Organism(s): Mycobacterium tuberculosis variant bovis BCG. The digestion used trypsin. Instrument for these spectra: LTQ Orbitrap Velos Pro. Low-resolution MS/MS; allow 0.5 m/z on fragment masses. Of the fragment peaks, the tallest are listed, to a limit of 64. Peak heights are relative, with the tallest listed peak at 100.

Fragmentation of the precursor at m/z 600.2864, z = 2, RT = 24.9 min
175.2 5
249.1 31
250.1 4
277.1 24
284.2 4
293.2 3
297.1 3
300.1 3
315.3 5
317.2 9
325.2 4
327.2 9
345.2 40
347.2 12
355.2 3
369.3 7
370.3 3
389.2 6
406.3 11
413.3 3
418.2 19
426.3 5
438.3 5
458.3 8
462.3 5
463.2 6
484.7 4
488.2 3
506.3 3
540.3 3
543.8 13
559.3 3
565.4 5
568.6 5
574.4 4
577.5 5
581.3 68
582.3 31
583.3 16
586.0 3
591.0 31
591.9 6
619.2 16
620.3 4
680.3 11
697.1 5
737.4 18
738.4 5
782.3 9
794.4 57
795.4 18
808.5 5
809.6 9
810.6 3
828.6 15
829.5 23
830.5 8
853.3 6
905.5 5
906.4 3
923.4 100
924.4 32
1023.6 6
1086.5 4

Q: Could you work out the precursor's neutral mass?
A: It comes to 1198.558 Da, via (m/z − 1.00728) × 2.

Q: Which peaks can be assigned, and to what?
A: 923.4: y9+; 581.3: y5+; 794.4: y8+; 924.4: y9+ M+1; 249.1: a2+; 582.3: y5+ M+1; 591.0: p-H2O++; 277.1: b2+; 418.2: y4+; 795.4: y8+ M+1; 737.4: y7+; 619.2: b6+; 543.8: y10++; 347.2: y3+; 680.3: y6+; 406.3: b3+; 782.3: b7+; 369.3: y7++; 853.3: b8+; 463.2: b4+; 175.2: y1+; 462.3: y9++; 905.5: y9-H2O+; 738.4: y7+ M+1; 620.3: b6+ M+1; 1086.5: y10+

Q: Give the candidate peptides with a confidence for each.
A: {"LYEGGVYAGDR": "99%"}

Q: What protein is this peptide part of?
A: SteA-like C-terminal domain-containing protein (CAB90_01892, A0A2I7W780), residues 108 to 118; it is shared, with other genes numbering 2.

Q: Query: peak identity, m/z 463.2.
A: The annotation at m/z 463.2 is b4+, which stands for the first 4 residues (LYEG), charge 1+.

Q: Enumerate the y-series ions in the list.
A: y1, y3, y4, y5, y6, y7, y8, y9 and y10.

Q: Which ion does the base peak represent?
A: m/z 923.4, ion y9+, the last 9 residues (EGGVYAGDR), charge 1+.